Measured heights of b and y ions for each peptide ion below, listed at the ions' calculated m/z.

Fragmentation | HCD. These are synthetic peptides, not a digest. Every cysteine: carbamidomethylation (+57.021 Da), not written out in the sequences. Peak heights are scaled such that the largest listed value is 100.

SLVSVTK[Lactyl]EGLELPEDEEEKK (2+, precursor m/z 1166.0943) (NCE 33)
147.113	11	y1
201.123	52	b2
275.208	14	y2
300.192	17	b3
387.224	12	b4
404.250	7	y3
533.293	7	y4
587.340	6	b6
662.336	17	y5
777.362	16	y6
1003.458	100	y8
1116.542	34	y9
1245.584	24	y10
1358.669	12	y11
1415.690	51	y12
1544.733	28	y13
1845.896	7	y15

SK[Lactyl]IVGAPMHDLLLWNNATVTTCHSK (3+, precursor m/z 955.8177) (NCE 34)
147.113	3	y1
201.123	3	b3++
234.145	3	y2
288.155	100	b2
371.204	14	y3
401.239	39	b3
497.263	2	b9++
500.308	4	b4
554.776	3	b10++
557.329	2	b5
611.318	2	b11++
628.366	2	b6
1108.546	4	b10
1221.630	8	b11
1232.569	2	y11
1334.714	12	b12
1447.798	11	b13

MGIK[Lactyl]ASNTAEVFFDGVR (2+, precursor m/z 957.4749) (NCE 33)
175.119	30	y1
189.069	13	b2
302.153	9	b3
331.209	86	y3
446.236	10	y4
502.269	18	b4
573.307	6	b5
593.304	17	y5
660.339	3	b6
740.373	33	y6
839.441	26	y7
968.484	22	y8
1039.521	39	y9
1140.568	27	y10
1254.611	35	y11
1341.643	100	y12
1412.680	93	y13
1612.797	15	y14

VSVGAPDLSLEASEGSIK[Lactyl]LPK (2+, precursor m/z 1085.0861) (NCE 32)
147.113	16	y1
187.108	14	b2
244.166	100	y2
286.176	1	b3
343.198	21	b4
357.250	31	y3
414.235	24	b5
511.287	1	b6
551.311	1	y10++
557.366	25	y4
626.314	6	b7
670.450	8	y5
672.374	1	y12++
739.398	8	b8
757.482	10	y6
772.432	2	y14++
814.503	30	y7
826.430	5	b9
878.472	38	y16++
913.991	12	y17++
939.515	3	b10
943.546	18	y8
992.036	4	y19++
1030.578	39	y9
1035.552	1	y20++
1101.615	36	y10
1139.594	4	b12
1226.626	1	b13
1230.658	43	y11
1343.742	17	y12
1355.669	1	b14
1412.690	1	b15
1430.774	32	y13
1499.722	1	b16
1543.858	8	y14
1658.885	7	y15
1755.938	42	y16
1812.923	1	b18
1826.975	1	y17
1883.996	2	y18
1926.007	1	b19

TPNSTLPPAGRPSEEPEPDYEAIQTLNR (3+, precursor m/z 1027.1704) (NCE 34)
175.119	8	y1
199.108	10	b2
313.151	3	b3
400.183	6	b4
501.230	5	b5
503.294	2	y4
614.314	4	b6
631.352	3	y5
744.436	2	y6
815.473	7	y7
944.516	2	y8
986.966	2	b19++
1107.579	15	y9
1185.072	12	y21++
1222.606	3	y10
1225.079	21	b23++
1233.598	100	y22++
1290.141	14	y23++
1319.659	15	y11
1340.664	7	y24++
1384.180	8	y25++
1441.202	6	y26++
1534.750	2	b15
1545.754	6	y13
1987.924	2	y17

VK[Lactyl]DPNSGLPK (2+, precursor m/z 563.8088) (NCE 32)
147.113	8	y1
244.166	58	y2
300.192	49	b2
356.703	5	y7++
357.177	1	b6++
357.250	4	y3
414.217	1	y8++
414.271	6	y4
415.219	33	b3
501.303	5	y5
514.275	16	y9++
615.346	5	y6
626.314	1	b5
712.399	100	y7
770.368	3	b7
827.426	88	y8
883.452	6	b8
980.505	1	b9
1027.542	15	y9

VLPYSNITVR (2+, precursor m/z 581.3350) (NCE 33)
175.119	18	y1
213.160	12	b2
375.235	12	y3
475.259	60	y8++
488.319	5	y4
560.308	3	b5
602.362	7	y5
689.394	81	y6
852.457	60	y7
949.510	100	y8

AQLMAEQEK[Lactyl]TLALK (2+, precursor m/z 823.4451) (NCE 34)
147.113	11	y1
200.103	100	b2
260.197	10	y2
313.187	44	b3
331.234	12	y3
444.228	2	b4
444.318	9	y4
515.265	3	b5
545.366	15	y5
745.482	13	y6
874.524	12	y7
1002.583	16	y8
1101.525	2	b9
1131.626	20	y9
1202.663	40	y10
1333.703	29	y11
1386.693	2	b12
1446.787	29	y12

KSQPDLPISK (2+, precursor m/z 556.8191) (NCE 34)
147.113	6	y1
216.134	3	b2
234.145	6	y2
344.193	4	b3
347.229	1	y3
440.250	1	b8++
444.282	6	y4
557.366	100	y5
669.357	4	b6
672.393	1	y6
769.445	7	y7
879.493	3	b8
984.536	4	y9

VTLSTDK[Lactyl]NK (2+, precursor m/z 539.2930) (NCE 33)
147.113	8	y1
201.123	41	b2
261.156	12	y2
314.207	1	b3
339.177	1	y5++
401.239	1	b4
439.235	2	y7++
461.272	19	y3
576.299	13	y4
617.314	3	b6
677.346	32	y5
764.378	100	y6
877.463	80	y7
978.510	33	y8

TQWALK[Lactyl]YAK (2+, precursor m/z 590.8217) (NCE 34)
147.113	50	y1
218.150	13	y2
230.114	82	b2
381.213	30	y3
416.193	6	b3
487.230	3	b4
581.329	29	y4
694.413	38	y5
765.451	59	y6
951.530	100	y7
1034.531	8	b8
1079.588	3	y8

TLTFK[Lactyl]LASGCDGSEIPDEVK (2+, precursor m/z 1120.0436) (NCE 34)
147.113	9	y1
215.139	17	b2
246.181	10	y2
316.187	10	b3
375.224	7	y3
463.255	4	b4
587.304	100	y5
700.388	10	y6
973.484	8	y9